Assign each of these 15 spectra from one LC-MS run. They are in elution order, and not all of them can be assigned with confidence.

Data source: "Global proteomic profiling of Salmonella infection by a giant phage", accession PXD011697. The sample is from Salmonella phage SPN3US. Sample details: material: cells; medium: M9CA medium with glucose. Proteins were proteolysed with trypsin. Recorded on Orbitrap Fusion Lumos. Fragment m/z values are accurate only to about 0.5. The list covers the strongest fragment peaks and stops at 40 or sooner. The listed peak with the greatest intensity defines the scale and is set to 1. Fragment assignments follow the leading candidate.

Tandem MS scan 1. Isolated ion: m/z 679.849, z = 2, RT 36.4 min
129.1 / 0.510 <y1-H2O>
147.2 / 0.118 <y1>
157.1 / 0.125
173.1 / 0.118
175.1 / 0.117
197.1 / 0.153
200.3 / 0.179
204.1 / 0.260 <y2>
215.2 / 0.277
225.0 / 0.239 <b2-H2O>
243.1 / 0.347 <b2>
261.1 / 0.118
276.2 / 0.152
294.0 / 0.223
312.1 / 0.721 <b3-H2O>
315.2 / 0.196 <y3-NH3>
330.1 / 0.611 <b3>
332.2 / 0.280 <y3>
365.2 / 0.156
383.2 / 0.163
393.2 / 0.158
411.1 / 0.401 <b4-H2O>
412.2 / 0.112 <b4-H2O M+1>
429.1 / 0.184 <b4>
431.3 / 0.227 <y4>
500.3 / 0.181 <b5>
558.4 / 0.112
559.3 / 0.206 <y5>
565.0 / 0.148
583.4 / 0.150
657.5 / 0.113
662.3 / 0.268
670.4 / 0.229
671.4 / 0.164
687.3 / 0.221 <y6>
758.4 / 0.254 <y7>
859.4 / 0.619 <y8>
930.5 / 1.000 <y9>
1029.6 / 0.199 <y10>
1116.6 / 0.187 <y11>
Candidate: [Acetyl]-EASVATAQQVQGK (85%)
Chemical formula: C56H95N17O22
Bond coverage: 11 of 12
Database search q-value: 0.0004

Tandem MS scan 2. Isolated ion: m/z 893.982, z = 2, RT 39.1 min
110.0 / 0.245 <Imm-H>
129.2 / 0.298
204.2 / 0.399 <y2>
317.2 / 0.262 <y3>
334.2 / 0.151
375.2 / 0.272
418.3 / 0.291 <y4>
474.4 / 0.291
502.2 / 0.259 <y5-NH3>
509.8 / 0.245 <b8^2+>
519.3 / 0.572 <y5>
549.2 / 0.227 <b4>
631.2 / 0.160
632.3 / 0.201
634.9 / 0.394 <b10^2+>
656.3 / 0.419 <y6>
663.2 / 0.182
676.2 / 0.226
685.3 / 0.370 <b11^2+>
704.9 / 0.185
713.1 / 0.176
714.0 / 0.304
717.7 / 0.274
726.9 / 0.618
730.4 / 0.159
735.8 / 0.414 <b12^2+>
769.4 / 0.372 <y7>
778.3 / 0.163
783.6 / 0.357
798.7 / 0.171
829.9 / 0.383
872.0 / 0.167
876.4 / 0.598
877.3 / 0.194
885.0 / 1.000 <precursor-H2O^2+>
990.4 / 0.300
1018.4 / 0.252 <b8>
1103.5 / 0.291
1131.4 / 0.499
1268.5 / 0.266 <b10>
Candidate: YRNDK[Carbamidomethyl]NGIIHTTIGK (70%)

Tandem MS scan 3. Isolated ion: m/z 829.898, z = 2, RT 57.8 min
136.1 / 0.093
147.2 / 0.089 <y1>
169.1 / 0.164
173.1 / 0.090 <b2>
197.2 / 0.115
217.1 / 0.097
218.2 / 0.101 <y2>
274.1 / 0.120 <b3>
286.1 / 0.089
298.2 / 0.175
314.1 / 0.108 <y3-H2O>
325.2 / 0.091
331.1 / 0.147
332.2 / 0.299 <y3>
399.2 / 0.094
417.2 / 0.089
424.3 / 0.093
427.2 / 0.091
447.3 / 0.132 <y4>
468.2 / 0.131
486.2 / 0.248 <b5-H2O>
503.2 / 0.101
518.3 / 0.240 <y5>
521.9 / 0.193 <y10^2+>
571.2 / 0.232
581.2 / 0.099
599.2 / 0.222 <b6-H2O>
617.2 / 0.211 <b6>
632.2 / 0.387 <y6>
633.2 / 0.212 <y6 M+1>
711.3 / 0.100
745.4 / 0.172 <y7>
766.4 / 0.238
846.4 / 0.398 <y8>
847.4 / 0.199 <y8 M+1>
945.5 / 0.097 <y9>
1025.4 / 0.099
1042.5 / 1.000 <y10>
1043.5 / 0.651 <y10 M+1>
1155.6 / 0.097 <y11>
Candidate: GDTN[Deamidated]DLPVTINADNAK (95%)
Chemical formula: C68H111N19O29
Bond coverage: 13 of 15
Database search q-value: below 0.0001

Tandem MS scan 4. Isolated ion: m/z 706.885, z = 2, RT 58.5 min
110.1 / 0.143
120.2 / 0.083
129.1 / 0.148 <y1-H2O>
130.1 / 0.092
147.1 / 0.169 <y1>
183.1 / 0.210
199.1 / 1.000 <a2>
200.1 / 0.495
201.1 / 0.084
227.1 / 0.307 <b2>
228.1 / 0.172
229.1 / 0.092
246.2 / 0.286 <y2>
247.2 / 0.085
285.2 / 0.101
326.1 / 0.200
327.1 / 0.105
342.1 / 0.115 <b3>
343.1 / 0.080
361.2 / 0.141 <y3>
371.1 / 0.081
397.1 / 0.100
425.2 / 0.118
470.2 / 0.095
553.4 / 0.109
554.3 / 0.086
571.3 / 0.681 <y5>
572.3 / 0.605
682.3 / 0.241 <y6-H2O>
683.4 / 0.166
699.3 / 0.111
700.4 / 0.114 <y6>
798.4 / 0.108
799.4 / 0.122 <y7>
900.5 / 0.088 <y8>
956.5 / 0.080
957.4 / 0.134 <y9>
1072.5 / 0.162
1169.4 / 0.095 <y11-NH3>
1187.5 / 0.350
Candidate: ILDNGTVQ[Deamidated]PLDVK (85%); or ILDN[Deamidated]GTVQPLDVK (10%)
Too few site-determining ions to place the modification firmly.
Chemical formula: C62H105N15O22
Bond coverage: 10 of 12
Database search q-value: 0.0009

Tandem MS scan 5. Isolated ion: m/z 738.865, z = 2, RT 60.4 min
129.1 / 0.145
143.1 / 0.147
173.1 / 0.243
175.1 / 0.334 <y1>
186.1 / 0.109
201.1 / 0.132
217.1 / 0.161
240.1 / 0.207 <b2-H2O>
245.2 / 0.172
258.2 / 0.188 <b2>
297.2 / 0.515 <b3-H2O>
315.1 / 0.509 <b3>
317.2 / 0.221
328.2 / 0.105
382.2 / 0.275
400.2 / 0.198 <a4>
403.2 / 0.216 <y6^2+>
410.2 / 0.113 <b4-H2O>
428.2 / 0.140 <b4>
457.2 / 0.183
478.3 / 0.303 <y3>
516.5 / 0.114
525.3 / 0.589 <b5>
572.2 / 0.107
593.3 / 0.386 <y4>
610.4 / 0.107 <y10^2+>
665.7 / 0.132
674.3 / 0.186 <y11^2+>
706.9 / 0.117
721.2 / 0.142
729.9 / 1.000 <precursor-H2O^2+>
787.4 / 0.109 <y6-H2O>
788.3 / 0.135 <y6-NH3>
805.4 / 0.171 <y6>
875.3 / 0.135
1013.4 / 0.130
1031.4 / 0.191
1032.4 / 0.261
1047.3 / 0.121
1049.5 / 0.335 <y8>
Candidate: EQGIPFPN[Deamidated]DFRR (99%)
Chemical formula: C66H97N19O20
Bond coverage: 9 of 11
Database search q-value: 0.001

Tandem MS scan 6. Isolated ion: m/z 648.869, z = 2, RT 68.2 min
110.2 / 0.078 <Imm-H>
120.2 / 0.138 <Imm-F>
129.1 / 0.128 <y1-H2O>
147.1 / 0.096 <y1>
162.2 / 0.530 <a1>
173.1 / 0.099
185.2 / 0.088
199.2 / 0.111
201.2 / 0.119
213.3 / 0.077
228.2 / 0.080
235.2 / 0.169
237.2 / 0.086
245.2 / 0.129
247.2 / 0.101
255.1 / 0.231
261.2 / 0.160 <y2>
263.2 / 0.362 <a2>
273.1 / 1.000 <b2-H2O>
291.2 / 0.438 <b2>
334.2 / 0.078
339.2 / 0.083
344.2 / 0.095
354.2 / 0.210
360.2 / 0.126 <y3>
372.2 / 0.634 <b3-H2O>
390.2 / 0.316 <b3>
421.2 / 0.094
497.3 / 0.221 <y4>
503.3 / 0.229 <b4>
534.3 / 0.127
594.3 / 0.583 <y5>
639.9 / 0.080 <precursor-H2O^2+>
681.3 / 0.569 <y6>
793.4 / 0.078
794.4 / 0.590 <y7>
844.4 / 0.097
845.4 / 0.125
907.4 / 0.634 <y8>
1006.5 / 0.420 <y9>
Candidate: [Acetyl]-FTVLISPHVNK (70%)

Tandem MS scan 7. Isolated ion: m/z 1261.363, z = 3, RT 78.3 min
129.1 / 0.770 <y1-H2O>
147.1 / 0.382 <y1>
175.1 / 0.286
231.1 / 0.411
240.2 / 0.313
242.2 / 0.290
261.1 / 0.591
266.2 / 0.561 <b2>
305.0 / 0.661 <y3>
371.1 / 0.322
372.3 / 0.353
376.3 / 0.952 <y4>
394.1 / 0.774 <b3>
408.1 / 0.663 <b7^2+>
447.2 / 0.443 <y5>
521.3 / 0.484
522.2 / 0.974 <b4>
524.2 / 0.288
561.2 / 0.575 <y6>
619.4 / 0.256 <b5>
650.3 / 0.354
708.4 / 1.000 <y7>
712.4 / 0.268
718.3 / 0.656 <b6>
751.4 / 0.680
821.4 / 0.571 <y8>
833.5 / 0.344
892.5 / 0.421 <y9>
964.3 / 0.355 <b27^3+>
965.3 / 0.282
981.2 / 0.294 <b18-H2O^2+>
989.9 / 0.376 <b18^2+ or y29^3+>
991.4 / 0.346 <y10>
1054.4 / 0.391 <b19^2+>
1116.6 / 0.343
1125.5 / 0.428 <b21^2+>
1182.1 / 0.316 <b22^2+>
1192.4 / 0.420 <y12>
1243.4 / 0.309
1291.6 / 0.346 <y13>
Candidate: KHQKPVPALNQPGGIVEK[Carbamidomethyl]EAAIQVSNVAIFNAATGK (55%)

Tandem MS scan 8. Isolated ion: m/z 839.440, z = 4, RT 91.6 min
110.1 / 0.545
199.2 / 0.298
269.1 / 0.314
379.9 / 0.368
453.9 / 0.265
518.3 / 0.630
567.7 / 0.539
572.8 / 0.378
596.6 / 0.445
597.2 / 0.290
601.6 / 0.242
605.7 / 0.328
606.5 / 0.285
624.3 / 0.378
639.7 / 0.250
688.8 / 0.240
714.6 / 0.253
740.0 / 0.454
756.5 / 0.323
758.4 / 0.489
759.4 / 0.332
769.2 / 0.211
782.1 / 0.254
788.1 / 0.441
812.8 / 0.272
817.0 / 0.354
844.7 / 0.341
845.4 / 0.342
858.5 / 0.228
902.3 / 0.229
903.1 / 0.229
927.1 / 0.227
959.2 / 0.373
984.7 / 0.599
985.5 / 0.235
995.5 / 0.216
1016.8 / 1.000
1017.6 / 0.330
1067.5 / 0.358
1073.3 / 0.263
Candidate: no peptide assigned

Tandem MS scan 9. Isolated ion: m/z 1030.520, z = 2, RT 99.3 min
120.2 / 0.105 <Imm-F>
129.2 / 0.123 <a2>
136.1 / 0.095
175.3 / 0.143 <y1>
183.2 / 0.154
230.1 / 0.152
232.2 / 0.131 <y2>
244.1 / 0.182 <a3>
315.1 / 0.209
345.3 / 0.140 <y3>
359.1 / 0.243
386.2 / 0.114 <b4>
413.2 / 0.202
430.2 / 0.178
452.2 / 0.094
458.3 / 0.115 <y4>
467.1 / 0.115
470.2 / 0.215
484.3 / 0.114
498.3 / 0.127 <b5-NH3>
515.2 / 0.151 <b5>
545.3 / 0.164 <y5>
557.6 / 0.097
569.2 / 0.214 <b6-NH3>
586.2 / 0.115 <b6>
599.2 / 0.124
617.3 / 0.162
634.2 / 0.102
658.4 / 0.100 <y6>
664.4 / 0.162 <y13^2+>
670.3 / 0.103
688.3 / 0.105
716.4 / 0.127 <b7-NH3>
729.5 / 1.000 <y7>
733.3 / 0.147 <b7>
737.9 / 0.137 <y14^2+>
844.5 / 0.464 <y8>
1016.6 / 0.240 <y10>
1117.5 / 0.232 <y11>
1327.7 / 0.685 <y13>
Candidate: GVDNEAFPLTGDN[Deamidated]ALSLLGR (99%)
Chemical formula: C89H142N24O32
Bond coverage: 14 of 19
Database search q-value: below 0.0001

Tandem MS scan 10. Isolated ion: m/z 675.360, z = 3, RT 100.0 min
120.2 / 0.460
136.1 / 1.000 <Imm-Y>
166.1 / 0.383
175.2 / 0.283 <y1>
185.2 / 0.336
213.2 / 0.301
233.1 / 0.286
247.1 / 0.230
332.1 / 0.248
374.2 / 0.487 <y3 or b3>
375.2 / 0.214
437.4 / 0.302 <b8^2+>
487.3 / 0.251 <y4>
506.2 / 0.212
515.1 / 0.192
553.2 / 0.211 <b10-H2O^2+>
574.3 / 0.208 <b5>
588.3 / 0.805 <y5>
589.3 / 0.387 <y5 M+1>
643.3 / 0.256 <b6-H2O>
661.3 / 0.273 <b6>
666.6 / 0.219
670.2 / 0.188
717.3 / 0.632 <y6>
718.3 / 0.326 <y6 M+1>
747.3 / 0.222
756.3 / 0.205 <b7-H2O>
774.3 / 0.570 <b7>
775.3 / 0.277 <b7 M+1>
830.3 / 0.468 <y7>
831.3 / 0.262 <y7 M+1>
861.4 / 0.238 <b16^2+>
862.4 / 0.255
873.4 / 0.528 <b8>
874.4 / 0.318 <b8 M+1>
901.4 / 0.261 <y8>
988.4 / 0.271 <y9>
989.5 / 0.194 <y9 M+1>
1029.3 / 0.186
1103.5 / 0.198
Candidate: K[Carbamidomethyl]STAESIVYSALETLAQR (65%); or [Carbamidomethyl]-KSTAESIVYSALETLAQR (5%)
Too few site-determining ions to place the modification firmly.

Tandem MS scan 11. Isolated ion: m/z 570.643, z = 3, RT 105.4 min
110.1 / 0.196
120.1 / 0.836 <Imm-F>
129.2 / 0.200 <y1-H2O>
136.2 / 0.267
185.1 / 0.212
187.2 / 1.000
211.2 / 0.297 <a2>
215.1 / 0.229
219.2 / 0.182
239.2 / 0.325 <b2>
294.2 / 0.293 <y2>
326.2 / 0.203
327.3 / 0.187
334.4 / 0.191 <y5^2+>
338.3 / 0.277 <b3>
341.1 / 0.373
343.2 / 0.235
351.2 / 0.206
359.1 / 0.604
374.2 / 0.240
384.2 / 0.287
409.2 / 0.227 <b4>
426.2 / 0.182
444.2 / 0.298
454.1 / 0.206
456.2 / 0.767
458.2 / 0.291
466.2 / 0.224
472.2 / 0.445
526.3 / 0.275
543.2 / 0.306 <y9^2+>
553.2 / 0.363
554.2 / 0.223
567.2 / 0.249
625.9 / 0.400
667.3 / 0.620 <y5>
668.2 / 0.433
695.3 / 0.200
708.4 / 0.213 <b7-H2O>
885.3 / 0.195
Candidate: [Delta:H(2)C(2)]-LVVATDTAFVPFEFK (90%)
Bond coverage: 6 of 14
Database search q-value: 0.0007

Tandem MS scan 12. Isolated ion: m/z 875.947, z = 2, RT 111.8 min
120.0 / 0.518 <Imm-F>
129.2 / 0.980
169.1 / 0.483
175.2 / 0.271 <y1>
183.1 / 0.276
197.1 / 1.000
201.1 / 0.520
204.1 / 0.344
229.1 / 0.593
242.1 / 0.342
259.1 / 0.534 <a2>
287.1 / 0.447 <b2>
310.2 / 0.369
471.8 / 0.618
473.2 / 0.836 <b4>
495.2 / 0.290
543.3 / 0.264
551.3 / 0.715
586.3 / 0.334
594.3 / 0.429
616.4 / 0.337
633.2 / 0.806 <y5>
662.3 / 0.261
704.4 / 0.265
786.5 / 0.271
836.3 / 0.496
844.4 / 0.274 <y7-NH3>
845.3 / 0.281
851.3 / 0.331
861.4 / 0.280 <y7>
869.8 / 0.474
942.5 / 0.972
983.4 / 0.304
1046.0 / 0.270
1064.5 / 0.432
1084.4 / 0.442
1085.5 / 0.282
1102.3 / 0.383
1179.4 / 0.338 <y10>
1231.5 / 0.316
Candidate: [Delta:H(2)C(2)]-IFADVNGFLDPVDFR (35%)

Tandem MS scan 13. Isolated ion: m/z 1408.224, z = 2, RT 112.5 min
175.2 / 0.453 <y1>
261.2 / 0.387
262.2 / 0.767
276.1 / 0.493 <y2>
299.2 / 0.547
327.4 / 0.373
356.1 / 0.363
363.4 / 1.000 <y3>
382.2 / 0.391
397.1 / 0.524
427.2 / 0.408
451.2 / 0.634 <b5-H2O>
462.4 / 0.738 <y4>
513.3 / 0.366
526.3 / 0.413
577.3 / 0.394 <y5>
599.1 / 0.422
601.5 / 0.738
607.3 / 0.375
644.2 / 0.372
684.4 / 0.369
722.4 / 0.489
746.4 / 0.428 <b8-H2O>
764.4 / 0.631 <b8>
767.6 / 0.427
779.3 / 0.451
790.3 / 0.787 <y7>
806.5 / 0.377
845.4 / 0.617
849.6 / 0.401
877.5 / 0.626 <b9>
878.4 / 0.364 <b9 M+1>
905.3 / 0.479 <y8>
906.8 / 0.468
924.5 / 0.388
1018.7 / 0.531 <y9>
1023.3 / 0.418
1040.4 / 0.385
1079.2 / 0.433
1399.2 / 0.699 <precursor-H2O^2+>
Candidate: LAGINASHLSDYLVDEVLDNVDVSTR (90%)
Chemical formula: C121H195N33O44
Bond coverage: 10 of 25
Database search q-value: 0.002

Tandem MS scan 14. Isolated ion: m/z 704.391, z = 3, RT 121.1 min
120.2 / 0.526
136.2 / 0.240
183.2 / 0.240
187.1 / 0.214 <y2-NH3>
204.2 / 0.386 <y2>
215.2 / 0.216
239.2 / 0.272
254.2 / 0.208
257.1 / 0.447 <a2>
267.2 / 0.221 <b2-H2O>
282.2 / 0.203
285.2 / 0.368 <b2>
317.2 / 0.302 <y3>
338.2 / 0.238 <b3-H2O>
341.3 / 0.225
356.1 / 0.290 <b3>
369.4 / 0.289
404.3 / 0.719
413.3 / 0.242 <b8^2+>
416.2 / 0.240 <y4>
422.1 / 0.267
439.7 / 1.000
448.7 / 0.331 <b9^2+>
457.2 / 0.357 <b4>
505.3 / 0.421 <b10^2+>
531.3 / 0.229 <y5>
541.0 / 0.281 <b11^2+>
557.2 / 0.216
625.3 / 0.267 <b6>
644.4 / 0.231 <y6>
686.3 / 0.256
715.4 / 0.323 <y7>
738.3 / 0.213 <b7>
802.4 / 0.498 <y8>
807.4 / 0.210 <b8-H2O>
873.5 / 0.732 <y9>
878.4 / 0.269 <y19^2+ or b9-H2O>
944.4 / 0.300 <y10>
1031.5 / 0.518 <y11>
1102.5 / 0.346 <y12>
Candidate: [Acetyl]-EIATPAISALASAASALDVIGK (70%)

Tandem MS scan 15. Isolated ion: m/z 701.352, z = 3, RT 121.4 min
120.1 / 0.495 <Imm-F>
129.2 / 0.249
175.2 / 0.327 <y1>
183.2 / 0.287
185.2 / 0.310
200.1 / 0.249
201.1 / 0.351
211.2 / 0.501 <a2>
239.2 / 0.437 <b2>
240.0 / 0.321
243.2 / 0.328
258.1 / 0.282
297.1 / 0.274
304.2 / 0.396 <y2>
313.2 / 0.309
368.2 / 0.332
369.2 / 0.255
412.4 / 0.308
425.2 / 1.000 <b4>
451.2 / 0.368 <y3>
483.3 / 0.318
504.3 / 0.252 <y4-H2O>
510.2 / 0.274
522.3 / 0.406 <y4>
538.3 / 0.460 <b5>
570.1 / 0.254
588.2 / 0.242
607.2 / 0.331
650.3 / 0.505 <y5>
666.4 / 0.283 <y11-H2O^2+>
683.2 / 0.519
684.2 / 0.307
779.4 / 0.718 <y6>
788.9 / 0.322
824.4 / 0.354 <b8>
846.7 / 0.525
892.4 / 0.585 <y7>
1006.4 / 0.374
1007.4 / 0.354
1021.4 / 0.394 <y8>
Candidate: [Delta:H(2)C(2)]-VLADLSQAEQELEQAFER (85%)
Bond coverage: 12 of 17
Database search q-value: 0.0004